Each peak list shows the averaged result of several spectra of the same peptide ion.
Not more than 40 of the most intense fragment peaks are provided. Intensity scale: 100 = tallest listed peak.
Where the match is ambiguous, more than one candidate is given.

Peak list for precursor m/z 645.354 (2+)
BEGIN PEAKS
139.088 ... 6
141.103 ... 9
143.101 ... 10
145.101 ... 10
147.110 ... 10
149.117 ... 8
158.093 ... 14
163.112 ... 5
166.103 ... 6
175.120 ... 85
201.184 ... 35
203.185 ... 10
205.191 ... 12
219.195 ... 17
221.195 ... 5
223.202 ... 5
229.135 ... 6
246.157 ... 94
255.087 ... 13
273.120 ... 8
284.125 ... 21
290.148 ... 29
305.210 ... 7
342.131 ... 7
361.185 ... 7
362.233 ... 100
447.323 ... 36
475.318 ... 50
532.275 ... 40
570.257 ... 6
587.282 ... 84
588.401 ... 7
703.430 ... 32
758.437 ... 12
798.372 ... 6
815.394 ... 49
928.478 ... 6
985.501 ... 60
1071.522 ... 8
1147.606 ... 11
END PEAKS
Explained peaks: 158.093: y1-NH3+, 175.120: y1+, 273.120: y2-NH3+, 284.125: int PAD, 290.148: y2+, 305.210: intact tag, 362.233: b1+, 447.323: a2+, 475.318: b2+, 532.275: y4+, 758.437: b5+, 798.372: y7-NH3+, 815.394: y7+, 928.478: y8+
Matches: {"[iTRAQ8plex]-GIPADLEDR": 0.95}
Formula: C48[13C]7H92N15[15N]O19
Share of listed intensity explained: 49%
Bond coverage: 5 of 8
Protein's organism: Escherichia coli
Residues the ladder does not order: P3-D5, L6-E7

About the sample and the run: Organism of origin: Escherichia coli. The data were collected using HCD fragmentation.